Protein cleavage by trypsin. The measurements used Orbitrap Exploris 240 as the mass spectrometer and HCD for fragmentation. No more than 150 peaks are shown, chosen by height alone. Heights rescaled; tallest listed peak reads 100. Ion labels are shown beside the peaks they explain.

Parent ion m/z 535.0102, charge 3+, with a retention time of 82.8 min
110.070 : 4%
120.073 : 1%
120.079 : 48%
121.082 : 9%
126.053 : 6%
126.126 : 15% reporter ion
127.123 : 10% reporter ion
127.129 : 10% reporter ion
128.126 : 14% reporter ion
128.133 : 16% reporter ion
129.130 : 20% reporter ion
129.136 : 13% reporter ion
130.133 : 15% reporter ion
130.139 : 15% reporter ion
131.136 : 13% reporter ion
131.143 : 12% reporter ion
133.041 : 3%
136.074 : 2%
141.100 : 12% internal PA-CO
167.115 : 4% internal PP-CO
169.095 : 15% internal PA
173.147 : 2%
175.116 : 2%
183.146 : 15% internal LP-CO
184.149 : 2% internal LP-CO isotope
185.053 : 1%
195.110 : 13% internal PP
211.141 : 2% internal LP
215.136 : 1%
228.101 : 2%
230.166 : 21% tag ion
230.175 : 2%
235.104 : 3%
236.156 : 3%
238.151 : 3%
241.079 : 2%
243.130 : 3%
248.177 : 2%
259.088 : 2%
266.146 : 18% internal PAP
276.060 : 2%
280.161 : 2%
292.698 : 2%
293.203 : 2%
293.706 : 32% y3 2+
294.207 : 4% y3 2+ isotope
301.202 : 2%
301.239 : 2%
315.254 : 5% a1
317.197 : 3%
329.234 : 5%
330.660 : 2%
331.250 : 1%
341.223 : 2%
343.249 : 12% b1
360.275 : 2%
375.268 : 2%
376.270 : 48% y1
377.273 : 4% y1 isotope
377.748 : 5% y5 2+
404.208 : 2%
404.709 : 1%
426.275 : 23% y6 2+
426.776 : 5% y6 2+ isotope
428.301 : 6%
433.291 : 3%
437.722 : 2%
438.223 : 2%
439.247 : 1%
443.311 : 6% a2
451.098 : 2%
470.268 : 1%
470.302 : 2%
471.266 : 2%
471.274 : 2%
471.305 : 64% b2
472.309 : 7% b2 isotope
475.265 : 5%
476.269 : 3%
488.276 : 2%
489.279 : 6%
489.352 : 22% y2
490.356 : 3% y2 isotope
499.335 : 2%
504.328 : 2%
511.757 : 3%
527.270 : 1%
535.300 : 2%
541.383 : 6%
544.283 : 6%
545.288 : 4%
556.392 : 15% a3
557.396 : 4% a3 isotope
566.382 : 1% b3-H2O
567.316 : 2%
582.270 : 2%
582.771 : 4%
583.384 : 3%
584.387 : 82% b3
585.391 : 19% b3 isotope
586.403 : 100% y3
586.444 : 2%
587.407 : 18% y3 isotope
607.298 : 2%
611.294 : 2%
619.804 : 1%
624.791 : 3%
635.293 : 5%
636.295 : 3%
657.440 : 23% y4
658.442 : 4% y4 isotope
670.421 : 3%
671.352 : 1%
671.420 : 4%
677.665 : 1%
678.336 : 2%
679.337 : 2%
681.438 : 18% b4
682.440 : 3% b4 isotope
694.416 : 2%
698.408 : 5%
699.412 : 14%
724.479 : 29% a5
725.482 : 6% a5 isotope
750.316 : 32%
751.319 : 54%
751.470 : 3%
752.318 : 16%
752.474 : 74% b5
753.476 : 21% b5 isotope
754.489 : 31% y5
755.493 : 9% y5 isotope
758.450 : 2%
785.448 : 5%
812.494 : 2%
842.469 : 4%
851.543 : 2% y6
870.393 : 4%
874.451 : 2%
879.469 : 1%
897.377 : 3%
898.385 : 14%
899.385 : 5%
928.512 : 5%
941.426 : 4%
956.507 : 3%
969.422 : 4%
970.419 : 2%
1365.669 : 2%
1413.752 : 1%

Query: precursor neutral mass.
Multiplying (m/z − 1.00728) by 3 gives a neutral mass of 1602.009 Da.

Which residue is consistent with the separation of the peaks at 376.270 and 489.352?
The residue matching the gap of 113.082 is leucine or isoleucine (L/I), residue mass 113.084.

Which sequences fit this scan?
(+229.16)-LQLPAPPAPIK(+229.16)
Certainty: 99%

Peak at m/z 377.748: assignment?
The ion at m/z 377.748 is y5 2+, corresponding to the last 5 residues (PAPIK), charge 2+.